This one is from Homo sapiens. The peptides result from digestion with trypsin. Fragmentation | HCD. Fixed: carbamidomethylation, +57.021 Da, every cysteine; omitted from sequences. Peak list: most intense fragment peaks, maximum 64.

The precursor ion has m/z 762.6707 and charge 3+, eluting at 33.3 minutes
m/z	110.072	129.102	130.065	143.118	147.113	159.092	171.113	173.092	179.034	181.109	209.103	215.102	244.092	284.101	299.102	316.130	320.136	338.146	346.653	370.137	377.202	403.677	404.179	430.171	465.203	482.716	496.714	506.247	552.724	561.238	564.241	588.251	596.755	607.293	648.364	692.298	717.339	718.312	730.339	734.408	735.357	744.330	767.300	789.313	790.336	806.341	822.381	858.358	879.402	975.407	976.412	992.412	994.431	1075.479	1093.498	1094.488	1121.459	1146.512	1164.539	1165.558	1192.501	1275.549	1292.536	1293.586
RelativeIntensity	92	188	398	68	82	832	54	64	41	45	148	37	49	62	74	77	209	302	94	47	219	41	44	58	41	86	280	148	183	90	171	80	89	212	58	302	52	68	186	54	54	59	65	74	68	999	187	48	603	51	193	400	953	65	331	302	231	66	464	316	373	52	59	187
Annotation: 147.113 y1 +K | 377.202 y3 +TE | 506.247 y4 +E | 607.293 y5 +T | 735.357 y6 +Q | 822.381 y7 +S | 879.402 y8 +G | 994.431 y9 +D | 1093.498 y10 +V | 1164.539 y11 +A | 1293.586 y12 +E | 209.103 b2 +HA | 338.146 b3 +E | 564.241 b5 +PE | 692.298 b6 +Q | 346.653 b6++ | 806.341 b7 +N | 403.677 b7++ | 992.412 b8 +W | 496.714 b8++ | 1121.459 b9 +E | 561.238 b9++ | 1192.501 b10 +A | 596.755 b10++ | 129.102 y1-H2O | 717.339 y6-H2O | 976.412 y9-H2O | 1075.479 y10-H2O | 320.136 b3-H2O | 789.313 b7-NH3 | 552.724 b9-NH3++ | 181.109 a2 | 143.118 internal AV-CO | 171.113 internal AV | 215.102 internal VD | 316.130 internal WE | 430.171 internal NWE | 110.072 Imm-H | 159.092 Imm-W | 404.179 b7++ isotope
Candidate: HAEPEQNWEAVDGSQTETEK isolated at M+1, 90%
Elemental formula: C95H141N27O39
Theoretical neutral mass: 2283.9880 Da
Matched intensity: 79%
Backbone bonds with an ion: 16 of 19
Source protein: Cation-independent mannose-6-phosphate receptor (IGF2R, P11717)
Protein positions: 492-511
Organism: Homo sapiens
Measured neutral mass: 2284.990 Da (M+1 peak)